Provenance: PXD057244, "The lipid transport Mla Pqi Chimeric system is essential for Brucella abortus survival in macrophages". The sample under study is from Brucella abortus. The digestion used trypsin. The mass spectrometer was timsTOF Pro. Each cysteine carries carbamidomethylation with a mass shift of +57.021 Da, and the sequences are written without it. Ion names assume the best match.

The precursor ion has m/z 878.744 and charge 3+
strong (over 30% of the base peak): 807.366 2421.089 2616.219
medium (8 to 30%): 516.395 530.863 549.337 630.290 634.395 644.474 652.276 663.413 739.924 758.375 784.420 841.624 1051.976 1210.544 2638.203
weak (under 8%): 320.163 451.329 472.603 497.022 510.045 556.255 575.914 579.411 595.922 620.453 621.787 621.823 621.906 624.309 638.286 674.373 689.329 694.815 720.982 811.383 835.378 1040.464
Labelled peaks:
y22^3+ 807.366
y22^2+ 1210.544
y19^2+ 1051.976
y12^2+ 630.290
y13^2+ 694.815
Candidates, best first:
  LTPGYHGFHVHENPSCAPGEKDGK	60%
Neutral mass: 2633.210 Da